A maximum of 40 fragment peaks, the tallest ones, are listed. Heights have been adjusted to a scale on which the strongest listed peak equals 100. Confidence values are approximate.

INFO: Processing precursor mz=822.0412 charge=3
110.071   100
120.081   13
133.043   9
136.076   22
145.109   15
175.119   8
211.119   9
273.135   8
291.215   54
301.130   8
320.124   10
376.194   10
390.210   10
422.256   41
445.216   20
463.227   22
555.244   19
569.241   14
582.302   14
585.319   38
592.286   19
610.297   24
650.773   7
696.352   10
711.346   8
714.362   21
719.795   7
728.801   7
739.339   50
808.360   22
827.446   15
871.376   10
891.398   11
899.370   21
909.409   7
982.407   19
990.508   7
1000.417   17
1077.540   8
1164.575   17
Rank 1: (itraq4)-GSSSFEC(cam)THYSSYLEYMK(itraq4) 0.99
Molecular formula: C103[13C]6H158N24[15N]2O35S2
Calculated mass: 2463.0966 Da
Precursor mass error: +2.1 ppm
Matched intensity: 86%
Cleavages seen: 15 of 17
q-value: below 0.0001
Source protein: Catechol O-methyltransferase (Comt, O88587)
Species: Mus musculus
Residues the ladder does not order: G1-S3
Explained peaks:
291.215: y1
422.256: y2
585.319: y3
714.362: y4
827.446: y5
990.508: y6
1077.540: y7
1164.575: y8
376.194: b3
463.227: b4
610.297: b5
739.339: b6
899.370: b7
1000.417: b8
569.241: b9²⁺
650.773: b10²⁺
696.352: y4-H2O
445.216: b4-H2O
592.286: b5-H2O
982.407: b8-H2O
728.801: b12-H2O²⁺
582.302: a5
711.346: a6
871.376: a7
273.135: internal-HY-CO
301.130: internal-HY
110.071: imm H
120.081: imm F
133.043: imm C(cam)
136.076: imm Y
145.109: whole tag

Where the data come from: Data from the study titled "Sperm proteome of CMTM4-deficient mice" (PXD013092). Species sampled: Mus musculus. Sample details: material: sperm; itraq mix: Cmtm4 knockout and wild type. Cleavage enzyme: trypsin. The spectra were recorded on Q Exactive.